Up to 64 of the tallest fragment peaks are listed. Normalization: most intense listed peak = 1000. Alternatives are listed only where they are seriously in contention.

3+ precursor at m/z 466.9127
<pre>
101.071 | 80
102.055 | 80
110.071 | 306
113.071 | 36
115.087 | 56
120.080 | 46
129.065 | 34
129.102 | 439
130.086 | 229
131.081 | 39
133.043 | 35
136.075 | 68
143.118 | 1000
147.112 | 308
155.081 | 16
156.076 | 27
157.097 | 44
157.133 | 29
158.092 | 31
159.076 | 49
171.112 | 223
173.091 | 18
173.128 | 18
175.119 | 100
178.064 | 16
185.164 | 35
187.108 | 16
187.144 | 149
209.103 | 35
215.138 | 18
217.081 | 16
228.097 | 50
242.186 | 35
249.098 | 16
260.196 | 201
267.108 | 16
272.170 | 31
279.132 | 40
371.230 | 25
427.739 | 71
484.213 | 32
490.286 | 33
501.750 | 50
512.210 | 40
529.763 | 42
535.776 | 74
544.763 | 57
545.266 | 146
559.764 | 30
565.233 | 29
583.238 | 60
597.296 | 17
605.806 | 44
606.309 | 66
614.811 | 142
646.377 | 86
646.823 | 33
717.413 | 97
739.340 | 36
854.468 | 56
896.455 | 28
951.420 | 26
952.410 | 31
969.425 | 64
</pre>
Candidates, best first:
* AVGTSEHAGVTELK (0.99)
PTMs: none
Matched intensity: 70%
Backbone bonds with an ion: 8 of 13
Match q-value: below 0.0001
From protein: Uncharacterized protein (PANT1444_LOCUS10818, A0A7S0EMN8)
Location: 87-100
Organism: Phaeocystis antarctica
Assigned peaks: y1 +K at 147.11, y2 +L at 260.20, y4 +TE at 490.29, y6 +GV at 646.38, y7 +A at 717.41, y8 +H at 854.47, y8^2+ at 427.74, y10^2+ +SE at 535.78, y12^2+ +GT at 614.81, b2 +AV at 171.11, y1-18 at 129.10, y1-17 at 130.09, y2-18 at 242.19, y3-18 at 371.23, y12-18^2+ at 605.81, a2 at 143.12, int. AG-28 at 101.07, int. AG at 129.07, int. GT-28 at 131.08, int. VG at 157.10, int. GT at 159.08, int. HA at 209.10, int. SE at 217.08, int. EH-18 at 249.10, int. EH at 267.11, Imm-E at 102.06, Imm-H at 110.07

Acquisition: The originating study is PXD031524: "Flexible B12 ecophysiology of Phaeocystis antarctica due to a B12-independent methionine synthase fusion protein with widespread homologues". The sample analysed here came from Phaeocystis antarctica. Digestion: trypsin. Instrument used: Q Exactive.